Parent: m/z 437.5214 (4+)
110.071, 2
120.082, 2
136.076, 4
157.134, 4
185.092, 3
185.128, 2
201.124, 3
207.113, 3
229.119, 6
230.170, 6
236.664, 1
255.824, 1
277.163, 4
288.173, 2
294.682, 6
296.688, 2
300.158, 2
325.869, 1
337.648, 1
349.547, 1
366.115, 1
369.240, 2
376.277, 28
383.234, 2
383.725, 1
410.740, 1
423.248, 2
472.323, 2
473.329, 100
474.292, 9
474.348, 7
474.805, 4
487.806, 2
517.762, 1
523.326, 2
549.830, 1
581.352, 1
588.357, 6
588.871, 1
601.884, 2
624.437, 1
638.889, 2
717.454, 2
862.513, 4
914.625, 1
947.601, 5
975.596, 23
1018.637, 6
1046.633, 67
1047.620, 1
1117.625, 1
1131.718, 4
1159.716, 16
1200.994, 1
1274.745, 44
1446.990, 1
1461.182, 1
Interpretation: [TMT6plex]-HLREPIALDPK[TMT6plex] (confidence 99%)
PTMs: a TMT 6/10/11-plex tag on the N-terminus and a TMT 6/10/11-plex tag on K11; Matched intensity: 83%; Bond coverage: 7 of 10; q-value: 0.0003; Source protein: Dystonin (Dst, Q91ZU6); Residues: 4001-4011
Identified fragments: 110.07 [imm H]; 157.13 [int(IA-CO)]; 185.13 [int(IA)]; 201.12 [int(LD-CO)]; 229.12 [int(LD)]; 230.17 [tag ion]; 255.82 [b4^3]; 288.17 [b5^3]; 294.68 [y3^2]; 300.16 [int(ALD)]; 325.87 [b6^3]; 349.55 [b7^3]; 376.28 [y1]; 383.23 [b4^2]; 423.25 [b5-NH3^2]; 473.33 [y2]; 588.36 [y3]; 862.51 [b5]; 947.60 [a6]; 975.60 [b6]; 1018.64 [a7]; 1046.63 [b7]; 1131.72 [a8]; 1159.72 [b8]; 1274.75 [b9]

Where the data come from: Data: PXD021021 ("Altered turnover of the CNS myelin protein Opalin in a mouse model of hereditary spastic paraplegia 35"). Species sampled: Mus musculus. The study asks how loss of fatty acid 2-hydroxylase (FA2H), the cause of spastic paraplegia 35, changes the protein make-up of central nervous system myelin. Brain myelin from wild-type and FA2H knockout mice aged 6, 13 and 17 months was compared by TMT-labelled quantitative proteomics. Protease for the digest: trypsin. The mass spectrometer used for acquisition was LTQ Orbitrap Velos. Note that fragments of known charge are reported as if singly charged.